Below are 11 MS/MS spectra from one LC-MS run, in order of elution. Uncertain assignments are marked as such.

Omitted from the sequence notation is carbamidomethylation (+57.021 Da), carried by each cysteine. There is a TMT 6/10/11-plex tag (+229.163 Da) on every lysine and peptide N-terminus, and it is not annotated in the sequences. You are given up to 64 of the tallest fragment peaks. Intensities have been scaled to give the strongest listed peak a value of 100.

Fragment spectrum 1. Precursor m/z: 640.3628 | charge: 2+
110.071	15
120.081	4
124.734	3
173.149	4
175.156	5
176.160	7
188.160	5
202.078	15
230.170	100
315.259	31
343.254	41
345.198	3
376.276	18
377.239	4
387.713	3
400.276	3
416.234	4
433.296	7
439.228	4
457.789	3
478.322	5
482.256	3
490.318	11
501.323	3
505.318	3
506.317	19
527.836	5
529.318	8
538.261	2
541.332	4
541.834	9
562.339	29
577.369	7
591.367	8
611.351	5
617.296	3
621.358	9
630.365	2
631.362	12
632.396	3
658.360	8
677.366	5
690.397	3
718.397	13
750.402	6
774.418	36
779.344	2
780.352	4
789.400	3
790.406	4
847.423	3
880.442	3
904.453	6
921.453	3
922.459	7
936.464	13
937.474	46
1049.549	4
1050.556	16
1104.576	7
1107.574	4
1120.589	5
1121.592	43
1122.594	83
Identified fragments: 230.170 = intact tag | 315.259 = a1 | 343.254 = b1 | 376.276 = y1 | 400.276 = b2 | 433.296 = y2 | 490.318 = y3 | 501.323 = a3 | 529.318 = b3 | 621.358 = y4 | 630.365 = a4 | 658.360 = b4 | 750.402 = y5 | 789.400 = b5 | 790.406 = b5 13C | 936.464 = y7 | 937.474 = y7 13C
Call: IGEEMGGK isolated at M+1
Certainty: very strong
Next best: none found
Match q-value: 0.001; Precursor neutral mass: 1278.711 Da (M+1 peak)

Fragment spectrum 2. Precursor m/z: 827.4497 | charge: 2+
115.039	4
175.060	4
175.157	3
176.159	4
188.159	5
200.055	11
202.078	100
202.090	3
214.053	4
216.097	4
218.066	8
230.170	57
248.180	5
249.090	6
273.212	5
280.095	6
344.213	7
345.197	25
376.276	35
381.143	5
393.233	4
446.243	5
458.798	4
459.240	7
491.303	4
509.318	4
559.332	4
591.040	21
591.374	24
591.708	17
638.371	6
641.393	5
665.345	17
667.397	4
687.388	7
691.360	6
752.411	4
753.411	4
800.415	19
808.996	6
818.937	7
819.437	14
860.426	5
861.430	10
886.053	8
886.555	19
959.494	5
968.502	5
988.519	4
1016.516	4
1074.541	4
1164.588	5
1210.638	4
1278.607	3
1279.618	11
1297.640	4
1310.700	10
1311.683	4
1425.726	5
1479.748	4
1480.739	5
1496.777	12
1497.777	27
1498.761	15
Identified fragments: 230.170 = intact tag | 345.197 = b1 | 376.276 = y1 | 446.243 = b2 | 491.303 = y2 | 559.332 = b3 | 638.371 = y3 | 687.388 = b4 | 752.411 = y4 | 818.937 = prec-NH3++ | 819.437 = prec-NH3++ 13C | 988.519 = a7 | 1016.516 = b7 | 1278.607 = b9
Call: N[Deamidated]TLQSQNFDK
Certainty: weak
Next best: none found
Precursor neutral mass: 1652.885 Da

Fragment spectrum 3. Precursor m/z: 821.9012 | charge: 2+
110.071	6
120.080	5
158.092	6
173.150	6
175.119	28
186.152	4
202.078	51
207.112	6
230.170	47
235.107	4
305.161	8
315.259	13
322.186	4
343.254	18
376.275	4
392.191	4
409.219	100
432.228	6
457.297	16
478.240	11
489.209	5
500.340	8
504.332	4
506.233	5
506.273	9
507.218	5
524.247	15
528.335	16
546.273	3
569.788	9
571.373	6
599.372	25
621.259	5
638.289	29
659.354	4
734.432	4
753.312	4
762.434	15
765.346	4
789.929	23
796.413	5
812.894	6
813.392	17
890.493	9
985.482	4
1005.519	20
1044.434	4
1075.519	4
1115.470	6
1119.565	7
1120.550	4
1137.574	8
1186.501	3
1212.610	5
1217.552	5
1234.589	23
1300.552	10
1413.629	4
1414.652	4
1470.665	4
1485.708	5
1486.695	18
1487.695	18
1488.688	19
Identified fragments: 120.080 = immonium F | 158.092 = y1-NH3 | 175.119 = y1 | 207.112 = internal AY-CO | 230.170 = intact tag | 235.107 = internal AY | 305.161 = y2-NH3 | 315.259 = a1 | 322.186 = y2 | 343.254 = b1 | 392.191 = y3-NH3 | 409.219 = y3 | 457.297 = b2 | 500.340 = a3 | 506.233 = y4-H2O | 507.218 = y4-NH3 | 524.247 = y4 | 528.335 = b3 | 571.373 = a4 | 599.372 = b4 | 621.259 = y5-NH3 | 638.289 = y5 | 753.312 = y6 | 762.434 = b5 | 812.894 = prec-H2O++ | 813.392 = prec-NH3++ | 890.493 = b6 | 1005.519 = b7 | 1044.434 = y8 | 1115.470 = y9 | 1119.565 = b8 | 1186.501 = y10 | 1217.552 = b9-NH3 | 1234.589 = b9 | 1300.552 = y11
Call: LNAAYQN[Deamidated]NN[Deamidated]SFR
Certainty: very strong
Next best: none found
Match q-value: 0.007; Precursor neutral mass: 1641.788 Da

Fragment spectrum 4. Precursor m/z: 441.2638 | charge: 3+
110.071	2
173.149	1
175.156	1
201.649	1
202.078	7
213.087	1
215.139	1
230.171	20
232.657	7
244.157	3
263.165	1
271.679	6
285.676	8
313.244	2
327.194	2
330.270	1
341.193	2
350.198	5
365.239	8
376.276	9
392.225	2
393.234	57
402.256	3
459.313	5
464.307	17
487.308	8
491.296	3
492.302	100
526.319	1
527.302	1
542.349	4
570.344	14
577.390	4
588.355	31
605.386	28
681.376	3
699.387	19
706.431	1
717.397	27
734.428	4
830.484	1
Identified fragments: 213.087 = internal ET[Dehydrated] | 230.171 = intact tag | 285.676 = y3-H2O++ | 350.198 = y4-H2O++ | 365.239 = a1 | 376.276 = y1 | 393.234 = b1 | 459.313 = y2 | 464.307 = a2 | 492.302 = b2 | 570.344 = y3-H2O | 577.390 = a3 | 588.355 = y3 | 605.386 = b3 | 699.387 = y4-H2O | 706.431 = a4 | 717.397 = y4 | 734.428 = b4 | 830.484 = y5
Call: YVIEET[Dehydrated]K
Certainty: strong
Next best: none found
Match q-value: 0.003; Precursor neutral mass: 1320.770 Da

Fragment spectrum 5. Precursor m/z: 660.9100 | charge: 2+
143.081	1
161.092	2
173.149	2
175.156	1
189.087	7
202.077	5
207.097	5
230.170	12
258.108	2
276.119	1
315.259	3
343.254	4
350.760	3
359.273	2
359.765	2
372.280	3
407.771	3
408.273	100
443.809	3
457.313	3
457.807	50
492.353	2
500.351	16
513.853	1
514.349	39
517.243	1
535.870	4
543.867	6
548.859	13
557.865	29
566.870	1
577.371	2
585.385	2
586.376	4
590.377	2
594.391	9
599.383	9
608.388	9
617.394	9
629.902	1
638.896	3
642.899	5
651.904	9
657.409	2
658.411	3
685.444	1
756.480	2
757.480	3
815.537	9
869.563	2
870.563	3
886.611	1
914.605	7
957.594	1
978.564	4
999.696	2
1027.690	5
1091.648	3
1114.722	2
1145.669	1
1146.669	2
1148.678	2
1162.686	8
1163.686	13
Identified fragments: 189.087 = y2-H2O | 207.097 = y2 | 230.170 = intact tag | 276.119 = y3-H2O | 315.259 = a1 | 343.254 = b1 | 457.807 = b4++ | 514.349 = b5++ | 548.859 = b6-H2O++ | 557.865 = b6++ | 599.383 = b7-H2O++ | 608.388 = b7++ | 651.904 = prec-H2O++ | 685.444 = internal KDVI | 815.537 = b3 | 886.611 = a4 | 914.605 = b4 | 978.564 = y7 | 999.696 = a5 | 1027.690 = b5 | 1114.722 = b6
Call: LKDVISTS
Certainty: very strong
Next best: none found
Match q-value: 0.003; Precursor neutral mass: 1319.805 Da

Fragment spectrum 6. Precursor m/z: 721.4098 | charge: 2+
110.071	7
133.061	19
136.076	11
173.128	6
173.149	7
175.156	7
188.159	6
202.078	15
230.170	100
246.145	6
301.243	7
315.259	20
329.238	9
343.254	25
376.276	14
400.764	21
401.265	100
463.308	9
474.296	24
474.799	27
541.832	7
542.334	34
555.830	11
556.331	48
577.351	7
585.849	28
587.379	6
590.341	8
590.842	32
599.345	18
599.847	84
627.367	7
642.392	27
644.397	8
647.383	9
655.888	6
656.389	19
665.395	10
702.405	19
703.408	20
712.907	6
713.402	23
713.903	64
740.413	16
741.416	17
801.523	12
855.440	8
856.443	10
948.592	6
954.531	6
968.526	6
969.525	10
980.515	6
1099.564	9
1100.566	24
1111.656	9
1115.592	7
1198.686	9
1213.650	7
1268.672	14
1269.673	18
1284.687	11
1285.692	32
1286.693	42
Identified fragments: 136.076 = immonium Y | 230.170 = intact tag | 315.259 = a1 | 343.254 = b1 | 376.276 = y1 | 463.308 = y2 | 474.296 = b2 | 577.351 = y3 | 587.379 = b3 | 702.405 = b4 | 740.413 = y4 | 855.440 = y5 | 968.526 = y6 | 1099.564 = y7
Call: IMLDYNSK
Certainty: strong
Next best: none found
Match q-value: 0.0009; Precursor neutral mass: 1440.805 Da

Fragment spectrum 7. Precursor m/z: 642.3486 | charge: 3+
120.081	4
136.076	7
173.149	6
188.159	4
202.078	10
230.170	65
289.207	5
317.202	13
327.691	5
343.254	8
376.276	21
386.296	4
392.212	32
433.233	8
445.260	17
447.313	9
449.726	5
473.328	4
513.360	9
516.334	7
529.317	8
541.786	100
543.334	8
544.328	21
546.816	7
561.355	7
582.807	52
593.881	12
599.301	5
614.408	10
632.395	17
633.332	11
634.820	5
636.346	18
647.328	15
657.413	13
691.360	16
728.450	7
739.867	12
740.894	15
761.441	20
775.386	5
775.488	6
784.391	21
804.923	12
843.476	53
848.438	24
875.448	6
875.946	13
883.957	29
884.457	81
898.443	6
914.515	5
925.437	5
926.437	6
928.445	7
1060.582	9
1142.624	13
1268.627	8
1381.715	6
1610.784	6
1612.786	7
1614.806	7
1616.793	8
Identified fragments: 230.170 = intact tag | 289.207 = a1 | 317.202 = b1 | 376.276 = y1 | 392.212 = y5++ | 445.260 = b2 | 447.313 = y2 | 449.726 = y6++ | 516.334 = a3 | 541.786 = y8++ | 544.328 = b3 | 561.355 = y3 | 599.301 = y9++ | 632.395 = y4 | 634.820 = y10++ | 636.346 = prec-H2O+++ | 657.413 = b4 | 691.360 = y11++ | 728.450 = b5 | 740.894 = y12++ | 804.923 = y13++ | 843.476 = b6 | 898.443 = y6 | 914.515 = b7 | 1142.624 = b9 | 1268.627 = y10 | 1381.715 = y11
Call: SQVLADALDEANAK plus a sodium ion in place of a proton (+21.982 Da), site not determined
Certainty: strong
Next best: none found
Precursor neutral mass: 1924.024 Da

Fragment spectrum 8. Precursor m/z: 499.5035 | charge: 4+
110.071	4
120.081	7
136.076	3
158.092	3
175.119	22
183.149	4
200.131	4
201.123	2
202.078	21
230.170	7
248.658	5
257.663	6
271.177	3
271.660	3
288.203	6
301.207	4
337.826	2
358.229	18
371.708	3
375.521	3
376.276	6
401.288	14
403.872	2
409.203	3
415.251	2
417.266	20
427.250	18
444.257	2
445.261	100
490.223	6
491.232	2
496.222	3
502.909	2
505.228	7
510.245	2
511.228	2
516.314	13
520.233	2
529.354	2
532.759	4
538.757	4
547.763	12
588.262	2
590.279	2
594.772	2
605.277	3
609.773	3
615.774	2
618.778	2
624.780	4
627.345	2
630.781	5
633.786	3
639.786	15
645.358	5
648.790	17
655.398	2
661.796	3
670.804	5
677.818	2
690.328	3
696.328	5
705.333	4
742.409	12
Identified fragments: 158.092 = y1-NH3 | 175.119 = y1 | 201.123 = internal LS | 230.170 = intact tag | 271.177 = y2-NH3 | 288.203 = y2 | 301.207 = b1 | 358.229 = b2 | 371.708 = y6++ | 401.288 = y3 | 417.266 = a3 | 427.250 = b3-H2O | 445.261 = b3 | 516.314 = y4 | 618.778 = y11-NH3++ | 627.345 = y5-H2O | 645.358 = y5 | 655.398 = b5 | 661.796 = y12-H2O++ | 670.804 = y12++ | 742.409 = y6
Call: AGSPLSDGSITPEDILR + a calcium ion in place of two protons (+37.947 Da) (site open)
Certainty: strong
Next best: none found
Precursor neutral mass: 1993.985 Da

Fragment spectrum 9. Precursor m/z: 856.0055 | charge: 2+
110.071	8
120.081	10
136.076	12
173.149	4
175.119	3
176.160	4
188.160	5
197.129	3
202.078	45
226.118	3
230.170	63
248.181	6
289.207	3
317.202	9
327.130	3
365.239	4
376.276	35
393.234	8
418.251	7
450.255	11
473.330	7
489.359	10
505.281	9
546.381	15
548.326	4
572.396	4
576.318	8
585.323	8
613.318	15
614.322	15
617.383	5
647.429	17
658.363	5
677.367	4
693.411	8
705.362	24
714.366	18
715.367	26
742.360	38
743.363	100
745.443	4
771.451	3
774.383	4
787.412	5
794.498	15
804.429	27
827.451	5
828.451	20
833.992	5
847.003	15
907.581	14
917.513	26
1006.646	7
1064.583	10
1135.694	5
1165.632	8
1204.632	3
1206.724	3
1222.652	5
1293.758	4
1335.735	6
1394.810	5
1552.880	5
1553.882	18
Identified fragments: 120.081 = immonium F | 230.170 = intact tag | 289.207 = a1 | 317.202 = b1 | 376.276 = y1 | 418.251 = b2 | 489.359 = y2 | 505.281 = b3 | 546.381 = y3 | 548.326 = a4 | 576.318 = b4 | 647.429 = y4 | 677.367 = a5 | 705.362 = b5 | 794.498 = y5 | 804.429 = b6 | 847.003 = prec-H2O++ | 907.581 = y6 | 917.513 = b7 | 1006.646 = y7 | 1064.583 = b8 | 1135.694 = y8 | 1165.632 = b9 | 1204.632 = b10-H2O | 1206.724 = y9 | 1222.652 = b10 | 1293.758 = y10 | 1335.735 = b11 | 1394.810 = y11
Call: STSAEVLFTGIK
Certainty: very strong
Next best: none found
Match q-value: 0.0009; Precursor neutral mass: 1709.996 Da

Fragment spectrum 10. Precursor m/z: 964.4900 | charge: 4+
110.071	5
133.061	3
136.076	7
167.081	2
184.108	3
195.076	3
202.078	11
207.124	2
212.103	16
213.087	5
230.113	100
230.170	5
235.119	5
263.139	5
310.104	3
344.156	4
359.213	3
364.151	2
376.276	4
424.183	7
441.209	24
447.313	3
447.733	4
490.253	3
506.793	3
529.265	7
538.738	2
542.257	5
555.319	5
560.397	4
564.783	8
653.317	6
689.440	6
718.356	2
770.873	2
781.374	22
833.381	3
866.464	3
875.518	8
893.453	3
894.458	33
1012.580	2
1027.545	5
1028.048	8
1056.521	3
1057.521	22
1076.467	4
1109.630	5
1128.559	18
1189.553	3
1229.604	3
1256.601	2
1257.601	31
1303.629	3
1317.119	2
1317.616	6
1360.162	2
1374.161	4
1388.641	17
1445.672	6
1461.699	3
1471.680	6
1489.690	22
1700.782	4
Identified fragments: 110.071 = immonium H | 230.170 = intact tag | 376.276 = y1 | 447.313 = y2 | 506.793 = y6++ | 555.319 = y7++ | 560.397 = y3 | 689.440 = y4 | 718.356 = b6 | 833.381 = b7 | 875.518 = y5 | 1012.580 = y6 | 1027.545 = y17++ | 1028.048 = y17++ 13C | 1076.467 = b9 | 1109.630 = y7 | 1189.553 = b10 | 1317.119 = b24++ | 1317.616 = b24++ 13C
Call: SGASADDNEIIFQSHPVEGLGEGAIPHWELAK with a sodium ion in place of a proton (+21.982 Da); the site is not settled
Certainty: weak
Next best: none found
Precursor neutral mass: 3853.931 Da

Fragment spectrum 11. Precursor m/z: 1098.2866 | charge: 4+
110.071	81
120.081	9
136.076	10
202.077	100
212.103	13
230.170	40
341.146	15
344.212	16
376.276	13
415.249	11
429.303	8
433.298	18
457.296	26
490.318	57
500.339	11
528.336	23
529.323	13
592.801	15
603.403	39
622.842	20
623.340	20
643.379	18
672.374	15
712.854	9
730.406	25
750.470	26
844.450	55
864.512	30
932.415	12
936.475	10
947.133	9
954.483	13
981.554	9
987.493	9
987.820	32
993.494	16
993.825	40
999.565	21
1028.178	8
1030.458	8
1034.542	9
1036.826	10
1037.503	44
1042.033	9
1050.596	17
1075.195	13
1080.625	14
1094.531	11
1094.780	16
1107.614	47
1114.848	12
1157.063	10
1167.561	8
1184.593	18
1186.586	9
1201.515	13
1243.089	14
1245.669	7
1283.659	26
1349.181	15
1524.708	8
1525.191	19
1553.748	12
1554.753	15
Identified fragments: 110.071 = immonium H | 120.081 = immonium F | 136.076 = immonium Y | 212.103 = internal NP | 230.170 = intact tag | 341.146 = internal PNE | 344.212 = b1 | 376.276 = y1 | 429.303 = a2 | 433.298 = y2 | 457.296 = b2 | 490.318 = y3 | 603.403 = y4 | 622.842 = y9++ | 623.340 = y9++ 13C | 643.379 = b3 | 672.374 = y10++ | 730.406 = b4 | 750.470 = y5 | 844.450 = b5 | 864.512 = y6 | 1050.596 = y7 | 1107.614 = y8 | 1167.561 = b8-NH3 | 1184.593 = b8 | 1283.659 = b9
Call: NLWSNPNEVPGN[Deamidated]GKDDDGN[Deamidated]GYIDDVHGWNFIGGK
Certainty: weak
Next best: none found
Precursor neutral mass: 4389.117 Da

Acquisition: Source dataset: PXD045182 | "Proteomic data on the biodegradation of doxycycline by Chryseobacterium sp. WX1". Sample source (organism): Chryseobacterium sp. P567. Conditions of this sample: strain: WX1; material: cells; time: 24 h; medium: doxycycline degradation medium. Protein digestion was performed with trypsin. Precursors were fragmented using HCD; instrument: Orbitrap Exploris 480.